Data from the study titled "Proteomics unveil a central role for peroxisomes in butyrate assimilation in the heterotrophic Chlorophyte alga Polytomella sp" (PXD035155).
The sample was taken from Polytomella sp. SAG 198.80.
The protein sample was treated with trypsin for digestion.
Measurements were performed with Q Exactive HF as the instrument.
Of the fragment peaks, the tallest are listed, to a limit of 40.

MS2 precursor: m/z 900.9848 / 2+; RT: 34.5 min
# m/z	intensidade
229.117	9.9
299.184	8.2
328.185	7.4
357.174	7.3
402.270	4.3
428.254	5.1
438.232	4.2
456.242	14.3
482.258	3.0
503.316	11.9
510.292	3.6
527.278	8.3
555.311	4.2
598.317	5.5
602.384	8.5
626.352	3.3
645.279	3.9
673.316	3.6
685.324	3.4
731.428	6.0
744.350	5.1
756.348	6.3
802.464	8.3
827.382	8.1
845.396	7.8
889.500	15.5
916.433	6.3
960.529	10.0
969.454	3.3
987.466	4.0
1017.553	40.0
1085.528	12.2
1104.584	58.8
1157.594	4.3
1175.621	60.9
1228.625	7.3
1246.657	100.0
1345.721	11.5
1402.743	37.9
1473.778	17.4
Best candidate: VEVAGVAASGASAEVTAALK, probability 0.99
PTMs: none; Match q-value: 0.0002; Protein match: Phosphate acetyltransferase (PPAR00522_LOCUS16379, A0A7S0VCB8); Residues: 180-199; Observed mass: 1799.955 Da; Residues the ladder does not order: V1-E2, A17-K20
Identified fragments: 1246.657 (y14), 1175.621 (y13), 1104.584 (y12), 1017.553 (y11), 1402.743 (y16), 1473.778 (y17), 889.500 (y9), 456.242 (b5), 503.316 (y5), 1345.721 (y15), 960.529 (y10), 229.117 (b2), 602.384 (y6), 802.464 (y8), 328.185 (b3), 357.174 (int EVAG), 731.428 (y7), 402.270 (y4), 438.232 (b5-H2O), 555.311 (b6), 626.352 (b7)